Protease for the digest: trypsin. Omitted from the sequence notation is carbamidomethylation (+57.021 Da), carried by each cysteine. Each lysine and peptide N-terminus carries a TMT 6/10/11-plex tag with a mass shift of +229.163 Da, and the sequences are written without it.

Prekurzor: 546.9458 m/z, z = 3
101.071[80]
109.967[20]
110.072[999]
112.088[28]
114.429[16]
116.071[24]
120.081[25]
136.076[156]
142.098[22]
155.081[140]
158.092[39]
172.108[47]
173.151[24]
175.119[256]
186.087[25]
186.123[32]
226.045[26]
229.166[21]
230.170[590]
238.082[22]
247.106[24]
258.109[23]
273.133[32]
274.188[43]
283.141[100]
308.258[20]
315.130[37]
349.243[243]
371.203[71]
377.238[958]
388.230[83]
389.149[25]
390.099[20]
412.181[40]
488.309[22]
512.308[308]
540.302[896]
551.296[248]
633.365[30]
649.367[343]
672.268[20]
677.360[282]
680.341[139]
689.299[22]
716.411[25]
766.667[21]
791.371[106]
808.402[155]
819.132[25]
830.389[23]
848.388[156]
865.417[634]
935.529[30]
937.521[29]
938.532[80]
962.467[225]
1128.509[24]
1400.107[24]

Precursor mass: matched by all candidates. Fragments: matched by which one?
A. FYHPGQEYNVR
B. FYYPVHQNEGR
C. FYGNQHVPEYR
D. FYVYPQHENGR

It is A, FYHPGQEYNVR.

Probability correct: 0.99
Peak identities: 175.119 is y_1 +R | 274.188 is y_2 +V | 388.230 is y_3 +N | 551.296 is y_4 +Y | 680.341 is y_5 +E | 808.402 is y_6 +Q | 865.417 is y_7 +G | 962.467 is y_8 +P | 377.238 is b_1 +F | 540.302 is b_2 +Y | 677.360 is b_3 +H | 158.092 is y_1-NH3 | 371.203 is y_3-NH3 | 791.371 is y_6-NH3 | 848.388 is y_7-NH3 | 349.243 is a_1 | 512.308 is a_2 | 649.367 is a_3 | 155.081 is int(PG) | 186.087 is int(GQ) | 258.109 is int(QE) | 283.141 is int(PGQ) | 315.130 is int(GQE) | 412.181 is int(PGQE) | 101.071 is Q immonium | 110.072 is H immonium | 112.088 is R-NH3 immonium | 120.081 is F immonium | 136.076 is Y immonium | 230.170 is intact tag